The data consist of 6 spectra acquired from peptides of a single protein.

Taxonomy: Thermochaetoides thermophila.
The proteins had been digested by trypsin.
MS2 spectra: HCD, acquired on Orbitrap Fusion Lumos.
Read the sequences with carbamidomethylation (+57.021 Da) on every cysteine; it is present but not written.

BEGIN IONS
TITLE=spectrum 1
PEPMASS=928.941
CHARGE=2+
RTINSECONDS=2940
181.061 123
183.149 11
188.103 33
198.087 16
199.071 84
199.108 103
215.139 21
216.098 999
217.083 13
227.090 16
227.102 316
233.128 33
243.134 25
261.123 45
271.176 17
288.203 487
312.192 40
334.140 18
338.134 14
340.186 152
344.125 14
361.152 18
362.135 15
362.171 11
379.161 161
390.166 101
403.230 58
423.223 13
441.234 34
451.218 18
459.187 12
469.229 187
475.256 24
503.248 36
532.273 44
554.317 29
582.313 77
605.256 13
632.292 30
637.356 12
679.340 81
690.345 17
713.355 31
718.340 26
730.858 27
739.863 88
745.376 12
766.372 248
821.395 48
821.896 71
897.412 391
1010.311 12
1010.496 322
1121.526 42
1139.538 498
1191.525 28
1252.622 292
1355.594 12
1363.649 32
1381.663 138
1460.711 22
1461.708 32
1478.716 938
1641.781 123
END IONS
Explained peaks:
b2	216.098
y12	1478.716
y9	1139.538
y2	288.203
y7	897.412
y8	1010.496
int PE	227.102
y10	1252.622
y6	766.372
int PEIE	469.229
b3	379.161
int PEI	340.186
y11	1381.663
y13	1641.781
int PE-CO	199.108
int YPE	390.166
y12²⁺	739.863
b2-NH3	199.071
y5	679.340
int PEIEI	582.313
y13²⁺+i	821.896
y3	403.230
y13²⁺	821.395
int YP	261.123
y4	532.273
y9-H2O	1121.526
int YPEI	503.248
a2	188.103
int YP-CO	233.128
y11-H2O	1363.649
y12-H2O+i	1461.708
int PEIEIM	713.355
y12-H2O²⁺	730.858
b6	718.340
int EI	243.134
y12-H2O	1460.711
int EI-CO	215.139
b3-H2O	361.152
a6	690.345
y2-NH3	271.176
b2-H2O	198.087
b3-NH3	362.135
b5	605.256
b4-NH3	459.187
Peptide call: SQYPEIEIMSFEDLR
Confidence in the match: 0.99

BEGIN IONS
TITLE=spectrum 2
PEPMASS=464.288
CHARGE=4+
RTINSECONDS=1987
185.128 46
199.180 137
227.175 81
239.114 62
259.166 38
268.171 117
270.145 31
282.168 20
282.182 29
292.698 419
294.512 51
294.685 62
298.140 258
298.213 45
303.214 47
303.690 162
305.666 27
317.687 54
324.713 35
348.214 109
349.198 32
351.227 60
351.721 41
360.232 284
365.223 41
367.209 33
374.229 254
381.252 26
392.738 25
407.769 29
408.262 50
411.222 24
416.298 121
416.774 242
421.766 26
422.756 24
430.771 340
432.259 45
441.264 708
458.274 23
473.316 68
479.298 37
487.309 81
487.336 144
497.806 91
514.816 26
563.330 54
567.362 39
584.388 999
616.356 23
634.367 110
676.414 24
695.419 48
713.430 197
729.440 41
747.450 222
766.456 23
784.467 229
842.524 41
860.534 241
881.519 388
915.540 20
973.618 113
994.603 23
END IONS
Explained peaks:
y5	584.388
y8²⁺	441.264
y5²⁺	292.698
y8	881.519
b8²⁺	430.771
int PAE	298.140
b7²⁺	374.229
b8	860.534
y7	784.467
b7	747.450
y6	713.430
y4	487.336
int II-CO	199.180
y3	416.298
b9	973.618
b6	634.367
y6-H2O²⁺	348.214
y9²⁺	497.806
int II	227.175
b9²⁺	487.309
b2	239.114
b5	563.330
b6²⁺	317.687
y8³⁺	294.512
y6-H2O	695.419
y2	303.214
int AI	185.128
y8-H2O²⁺	432.259
int AII	298.213
b7-H2O²⁺	365.223
b8-H2O	842.524
b7-H2O	729.440
y5-NH3	567.362
b3	367.209
b3-H2O	349.198
int IPA	282.182
b8-H2O²⁺	421.766
int PVAI	381.252
y7²⁺	392.738
int IPAE	411.222
b6-H2O	616.356
y9	994.603
y7-H2O	766.456
b5²⁺	282.168
Peptide call: HTKPVAIIIPAEPALKR
Confidence in the match: 0.99

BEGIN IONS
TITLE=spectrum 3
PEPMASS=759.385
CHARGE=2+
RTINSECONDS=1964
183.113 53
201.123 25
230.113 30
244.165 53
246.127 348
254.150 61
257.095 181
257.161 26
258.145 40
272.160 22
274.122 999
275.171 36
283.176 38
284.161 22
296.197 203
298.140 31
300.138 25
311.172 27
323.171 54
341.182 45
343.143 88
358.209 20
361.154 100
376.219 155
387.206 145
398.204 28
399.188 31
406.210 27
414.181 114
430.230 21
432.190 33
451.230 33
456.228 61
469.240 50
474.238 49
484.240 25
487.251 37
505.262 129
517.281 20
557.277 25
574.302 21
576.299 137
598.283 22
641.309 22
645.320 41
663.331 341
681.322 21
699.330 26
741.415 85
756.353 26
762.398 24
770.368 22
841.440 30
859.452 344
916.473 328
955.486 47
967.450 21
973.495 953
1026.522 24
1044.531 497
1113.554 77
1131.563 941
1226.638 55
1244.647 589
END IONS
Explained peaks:
b2	274.122
y10	973.495
y12	1131.563
y13	1244.647
y11	1044.531
a2	246.127
y8	859.452
y6	663.331
y9	916.473
y3	376.219
b3	387.206
y5	576.299
y4	505.262
int CLS	361.154
int CLS-H2O	343.143
y12-H2O	1113.554
int GPV	254.150
b4-H2O	456.228
y13-H2O	1226.638
int LS-H2O	183.113
b4	474.238
y10-H2O	955.486
int GPVS	341.182
y6-H2O	645.320
y2-NH3	258.145
y10²⁺	487.251
y2	275.171
int CLSA	432.190
y8-H2O	841.440
int TQ	230.113
int GGPV	311.172
y2-H2O	257.161
int PVSAE	484.240
int LS	201.123
y12-H2O²⁺	557.277
y7	762.398
y11-H2O	1026.522
int PVS	284.161
b7-H2O	641.309
int LSA	272.160
y8²⁺	430.230
y3-H2O	358.209
Peptide call: LCLSAGGPVSAETQK
Confidence in the match: 0.99

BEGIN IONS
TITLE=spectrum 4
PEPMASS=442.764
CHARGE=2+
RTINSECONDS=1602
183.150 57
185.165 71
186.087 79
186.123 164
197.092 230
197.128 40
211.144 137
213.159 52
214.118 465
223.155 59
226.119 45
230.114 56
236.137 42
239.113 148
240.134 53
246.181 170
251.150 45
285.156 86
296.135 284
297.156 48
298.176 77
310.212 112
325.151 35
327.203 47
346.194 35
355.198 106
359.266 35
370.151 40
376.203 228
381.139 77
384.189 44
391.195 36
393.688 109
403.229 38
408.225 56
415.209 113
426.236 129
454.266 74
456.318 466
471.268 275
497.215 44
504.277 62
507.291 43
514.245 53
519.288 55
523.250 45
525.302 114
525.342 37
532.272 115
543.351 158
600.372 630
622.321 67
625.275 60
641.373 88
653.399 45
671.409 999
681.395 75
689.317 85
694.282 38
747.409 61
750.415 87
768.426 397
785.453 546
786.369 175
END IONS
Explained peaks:
y7	671.409
y6	600.372
y8	785.453
y4	456.318
b2	214.118
y8-NH3	768.426
b2-NH3	197.092
y2	246.181
a2	186.123
y5	543.351
int PL	211.144
int PLV	310.212
int GSPL	355.198
b3	285.156
int NA	186.087
int SPL	298.176
int LV-CO	185.165
b7-NH3	622.321
int PL-CO	183.150
int LV	213.159
y7-H2O²⁺	327.203
y7-H2O	653.399
y5-H2O	525.342
y3	359.266
b4-NH3	325.151
Peptide call: VNAGSPLVK
Confidence in the match: 0.99

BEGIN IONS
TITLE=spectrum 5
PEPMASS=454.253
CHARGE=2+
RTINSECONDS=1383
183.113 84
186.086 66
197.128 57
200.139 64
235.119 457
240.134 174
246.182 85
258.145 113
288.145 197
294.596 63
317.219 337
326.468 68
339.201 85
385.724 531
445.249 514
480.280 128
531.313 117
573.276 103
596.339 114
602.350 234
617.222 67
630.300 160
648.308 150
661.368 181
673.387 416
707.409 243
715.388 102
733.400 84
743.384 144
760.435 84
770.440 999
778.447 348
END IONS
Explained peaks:
y8	770.440
y8²⁺	385.724
p-H2O²⁺	445.249
b2	235.119
y7	673.387
y3	317.219
y6	602.350
b3-H2O	288.145
int PAA	240.134
b7-H2O	630.300
b7	648.308
b8-H2O	743.384
y5	531.313
b6-H2O	573.276
int PAAV	339.201
Peptide call: HPAAVDGLK
Confidence in the match: 0.99

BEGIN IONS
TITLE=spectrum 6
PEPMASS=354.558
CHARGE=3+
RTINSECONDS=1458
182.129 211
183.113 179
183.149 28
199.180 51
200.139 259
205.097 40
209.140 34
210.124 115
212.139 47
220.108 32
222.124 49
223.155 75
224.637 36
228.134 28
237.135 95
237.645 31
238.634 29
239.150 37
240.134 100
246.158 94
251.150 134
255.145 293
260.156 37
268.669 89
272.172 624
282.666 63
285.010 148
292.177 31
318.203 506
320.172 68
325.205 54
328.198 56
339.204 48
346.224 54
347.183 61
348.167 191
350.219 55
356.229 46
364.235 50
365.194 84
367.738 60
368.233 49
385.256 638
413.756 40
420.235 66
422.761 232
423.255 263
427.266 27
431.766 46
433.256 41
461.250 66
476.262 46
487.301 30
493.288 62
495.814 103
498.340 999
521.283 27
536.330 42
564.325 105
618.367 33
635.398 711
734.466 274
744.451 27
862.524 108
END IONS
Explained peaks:
y4	498.340
y5	635.398
y3	385.256
y2	272.172
y5²⁺	318.203
y2-NH3	255.145
y6	734.466
y7-NH3²⁺	423.255
b2	200.139
b2-H2O	182.129
b2-NH3	183.113
int HL	251.150
y7	862.524
b5	564.325
y8²⁺	495.814
int VH	237.135
int QVH	365.194
int HL-CO	223.155
b5²⁺	282.666
int KQVH	493.288
y6²⁺	367.738
b3	328.198
int VHL	350.219
int HLL	364.235
y3-NH3	368.233
y7²⁺	431.766
int KQV	356.229
a5	536.330
int VH-CO	209.140
y5-NH3	618.367
y8-NH3²⁺	487.301
int QV	228.134
b4	427.266
Peptide call: AKQVHLLPR
Confidence in the match: 0.99

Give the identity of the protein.
AMP-dependent synthetase/ligase domain-containing protein (CTHT_0030170, G0S3P9, Chaetomium thermophilum).

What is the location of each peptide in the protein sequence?
AKQVHLLPR (2-10), HPAAVDGLK (37-45), SQYPEIEIMSFEDLR (229-243), VNAGSPLVK (376-384), LCLSAGGPVSAETQK (426-440), HTKPVAIIIPAEPALKR (592-608).

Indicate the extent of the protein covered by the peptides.
Together they cover 74 out of 694 residues (11%).